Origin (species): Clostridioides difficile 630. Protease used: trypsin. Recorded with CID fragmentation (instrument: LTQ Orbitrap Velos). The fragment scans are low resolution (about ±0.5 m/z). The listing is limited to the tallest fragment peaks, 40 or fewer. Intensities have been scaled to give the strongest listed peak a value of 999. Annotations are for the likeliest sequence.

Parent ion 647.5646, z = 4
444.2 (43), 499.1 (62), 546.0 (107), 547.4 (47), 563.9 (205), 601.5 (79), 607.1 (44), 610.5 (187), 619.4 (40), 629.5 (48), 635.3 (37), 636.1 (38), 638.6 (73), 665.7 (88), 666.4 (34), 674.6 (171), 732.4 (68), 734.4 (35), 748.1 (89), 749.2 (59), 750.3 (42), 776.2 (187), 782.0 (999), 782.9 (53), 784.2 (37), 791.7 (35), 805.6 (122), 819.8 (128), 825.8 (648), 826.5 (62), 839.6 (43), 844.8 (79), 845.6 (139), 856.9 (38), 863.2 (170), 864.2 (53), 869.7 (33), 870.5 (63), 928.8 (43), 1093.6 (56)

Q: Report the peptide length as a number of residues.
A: Number of residues: 21.

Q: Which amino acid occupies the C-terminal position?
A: K, lysine.

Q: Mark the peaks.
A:
y9^2+	546.0
y10^2+	610.5
y11^2+	674.6
y12^2+	748.1
y13^2+	805.6
y19^3+	782.0
y20^3+	825.8
b9	1093.6
b9^2+	547.4
b7-18	845.6
y11-18^2+ or y11-17^2+	665.7
y14^2+ or b7	863.2

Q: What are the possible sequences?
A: IMDKFDLDDFQETKEPNFVQK (very high, 99%)

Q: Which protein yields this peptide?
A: Tellurite associated resistance protein (CD630_16390, Q186J3), residues 104 to 124.